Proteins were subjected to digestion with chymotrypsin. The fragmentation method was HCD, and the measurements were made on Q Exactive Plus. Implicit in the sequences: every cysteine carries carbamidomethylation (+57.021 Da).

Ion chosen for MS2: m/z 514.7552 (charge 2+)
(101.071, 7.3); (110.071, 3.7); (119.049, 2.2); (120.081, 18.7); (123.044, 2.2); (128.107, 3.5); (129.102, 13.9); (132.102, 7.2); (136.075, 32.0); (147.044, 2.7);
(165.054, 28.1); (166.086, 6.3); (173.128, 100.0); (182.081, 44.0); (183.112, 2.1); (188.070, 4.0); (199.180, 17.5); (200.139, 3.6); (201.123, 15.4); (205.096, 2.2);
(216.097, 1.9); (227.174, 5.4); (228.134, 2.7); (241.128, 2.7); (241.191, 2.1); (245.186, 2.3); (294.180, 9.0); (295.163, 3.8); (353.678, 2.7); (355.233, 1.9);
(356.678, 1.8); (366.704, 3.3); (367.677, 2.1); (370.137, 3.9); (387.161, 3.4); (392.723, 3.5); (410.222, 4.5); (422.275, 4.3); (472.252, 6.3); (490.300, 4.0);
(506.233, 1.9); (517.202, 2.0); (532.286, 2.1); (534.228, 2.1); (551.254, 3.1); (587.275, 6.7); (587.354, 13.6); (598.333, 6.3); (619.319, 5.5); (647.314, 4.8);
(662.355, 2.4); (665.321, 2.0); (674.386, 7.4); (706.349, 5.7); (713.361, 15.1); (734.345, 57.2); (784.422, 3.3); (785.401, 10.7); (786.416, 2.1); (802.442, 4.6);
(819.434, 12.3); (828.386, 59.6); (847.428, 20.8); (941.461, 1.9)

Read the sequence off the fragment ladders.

From precursor m/z 514.7552 and charge 2+, the neutral mass comes to 1027.496 Da.

Stepping through the y ions from the C-terminus, beginning from water plus a proton (19.018):
y1 182.081: +163.063 = Y
y2 295.163: +113.082 = L/I
y4 598.333: +303.170 = a gap, perhaps F + R
y5 713.361: +115.028 = D
y6 828.386: +115.025 = D
From the last y ion to the intact peptide (MH+): 200.12 = a gap, perhaps L/I + S, or T + V

b-ion series, N-terminus onward, starting at 1.007 (a proton):
b2 201.123: +200.116 = a gap, perhaps L/I + S, or T + V
b(n) 587.275: +386.152 = a gap (residues unknown)
b(n) 734.345: +147.070 = F
b(n) 847.428: +113.083 = L/I
Final b -> MH+ less water: 163.06 = Y

Between the cleavages of b 587.275 and y 598.333, by the precursor mass: 156.10 = R

The steps fix {200.116}DDRFLY, where a mass stands for residues that they leave open. I and L are not distinguished.

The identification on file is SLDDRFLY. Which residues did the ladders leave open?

SL accounts for the 200.116 gap (calc. 200.116).
Peptide mass: 1027.497 Da (calculated).

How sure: high, 99%
Peak identities: y1 at 182.081, y2 at 295.163, y4 at 598.333, y5 at 713.361, y6 at 828.386, b2 at 201.123, b5 at 587.275, b6 at 734.345, b6++ at 367.677, b7 at 847.428, b2-H2O at 183.112, a2 at 173.128, a6 at 706.349, a7 at 819.434, internal DDR at 387.161, internal DRFL at 532.286, internal DDRF at 534.228, imm. F at 120.081, imm. Y at 136.075